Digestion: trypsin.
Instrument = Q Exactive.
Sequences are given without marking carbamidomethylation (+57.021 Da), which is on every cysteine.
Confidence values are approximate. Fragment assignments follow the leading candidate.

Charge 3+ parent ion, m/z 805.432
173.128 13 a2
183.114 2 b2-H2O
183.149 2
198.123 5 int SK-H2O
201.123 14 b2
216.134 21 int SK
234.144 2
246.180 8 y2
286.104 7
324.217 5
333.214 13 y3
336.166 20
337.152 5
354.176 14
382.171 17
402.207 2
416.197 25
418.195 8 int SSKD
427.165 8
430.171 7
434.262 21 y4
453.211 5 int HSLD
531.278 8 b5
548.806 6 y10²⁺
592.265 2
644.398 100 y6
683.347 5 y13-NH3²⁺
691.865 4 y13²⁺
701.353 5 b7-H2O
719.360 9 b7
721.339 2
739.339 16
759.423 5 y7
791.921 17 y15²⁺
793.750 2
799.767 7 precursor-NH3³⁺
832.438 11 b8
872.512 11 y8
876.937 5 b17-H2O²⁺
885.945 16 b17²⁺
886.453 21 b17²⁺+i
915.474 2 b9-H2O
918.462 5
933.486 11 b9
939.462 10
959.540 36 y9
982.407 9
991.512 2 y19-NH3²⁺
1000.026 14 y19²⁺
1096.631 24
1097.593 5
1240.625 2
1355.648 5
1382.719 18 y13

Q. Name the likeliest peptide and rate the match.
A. LSSKDSTITVGTQHSLDPLTSVK
How sure: 99%

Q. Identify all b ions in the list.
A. b2, b5, b7, b8, b9 and b17.